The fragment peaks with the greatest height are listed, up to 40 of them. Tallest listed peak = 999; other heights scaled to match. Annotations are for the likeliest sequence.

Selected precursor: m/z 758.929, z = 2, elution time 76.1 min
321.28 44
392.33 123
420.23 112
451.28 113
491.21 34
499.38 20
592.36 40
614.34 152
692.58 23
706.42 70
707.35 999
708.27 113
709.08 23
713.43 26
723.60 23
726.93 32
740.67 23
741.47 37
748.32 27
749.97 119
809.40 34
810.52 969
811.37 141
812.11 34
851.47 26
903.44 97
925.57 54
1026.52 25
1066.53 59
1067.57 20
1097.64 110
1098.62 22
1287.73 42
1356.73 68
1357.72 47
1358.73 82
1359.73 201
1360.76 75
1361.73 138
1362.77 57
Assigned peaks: 392.33 (a_1), 420.23 (b_1), 451.28 (y_1), 491.21 (b_2), 592.36 (b_3), 614.34 (y_2), 707.35 (b_4), 708.27 (b_4 iso1), 713.43 (y_3), 749.97 (precursor-H2O^2+), 810.52 (y_4), 811.37 (y_4 iso1), 903.44 (b_6), 925.57 (y_5), 1026.52 (y_6), 1066.53 (b_7), 1067.57 (b_7 iso1), 1097.64 (y_7), 1098.62 (y_7 iso1)
First choice: (+304.21)-DATDPVYK(+304.21) - 99%
Formula: C56[13C]14H111N11[15N]4O21 | Bond coverage: 7 of 7 | Protein: Rap guanine nucleotide exchange factor 6 (RAPGEF6, Q8TEU7) | Position in protein: 1470-1477 | Observed mass: 1515.843 Da | Order taken from the database: none

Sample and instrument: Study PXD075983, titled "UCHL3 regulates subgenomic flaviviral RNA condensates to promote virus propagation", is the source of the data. Organism of origin: Homo sapiens. Experimental condition: strain: HEK293; material: streptavidin pulldown of cell lysate; extract: biotinylated proteins (BASU proximity labelling, streptavidin enrichment); mixed conditions: ZIKV sfRNA-BoxB or control RNA motif, Zika virus or mock infection. The proteins were cleaved with trypsin. Peptides were fragmented with CID and the spectra were recorded on Q Exactive HF. Expect fragment mass errors of up to 0.5 m/z.